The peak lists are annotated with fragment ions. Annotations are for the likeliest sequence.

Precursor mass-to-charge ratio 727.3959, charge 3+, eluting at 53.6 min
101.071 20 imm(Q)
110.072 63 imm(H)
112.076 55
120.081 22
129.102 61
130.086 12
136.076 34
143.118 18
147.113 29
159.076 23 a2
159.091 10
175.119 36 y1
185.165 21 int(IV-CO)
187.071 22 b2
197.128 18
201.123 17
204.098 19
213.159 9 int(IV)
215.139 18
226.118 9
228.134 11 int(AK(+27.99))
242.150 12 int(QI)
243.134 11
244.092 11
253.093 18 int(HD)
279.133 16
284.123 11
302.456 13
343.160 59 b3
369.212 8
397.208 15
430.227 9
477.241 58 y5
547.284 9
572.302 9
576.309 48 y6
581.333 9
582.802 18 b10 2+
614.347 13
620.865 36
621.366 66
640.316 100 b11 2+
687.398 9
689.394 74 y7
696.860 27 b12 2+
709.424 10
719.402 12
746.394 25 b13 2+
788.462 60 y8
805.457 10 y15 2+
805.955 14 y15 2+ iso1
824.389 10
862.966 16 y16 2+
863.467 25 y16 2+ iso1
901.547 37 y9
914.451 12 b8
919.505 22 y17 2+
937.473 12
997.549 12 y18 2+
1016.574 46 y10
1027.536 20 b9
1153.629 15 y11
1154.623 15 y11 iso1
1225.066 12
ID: DAK(+27.99)LDKSQIHDIVLVGGSTR 0.90
Modifications: formylation on K3 | Chemical formula: C93H158N28O32 | Share of listed intensity explained: 60% | Cleavages seen: 13 of 19 | Taxon: Homo sapiens | Neutral mass: 2179.166 Da

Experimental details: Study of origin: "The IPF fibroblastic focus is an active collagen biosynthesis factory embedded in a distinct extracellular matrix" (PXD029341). Organism of origin: Homo sapiens. Sample details: material: lung tissue, laser capture microdissected; clinical group: non-fibrotic control. Proteins were proteolysed with trypsin. The spectra come from Q Exactive HF, and fragmentation was by HCD.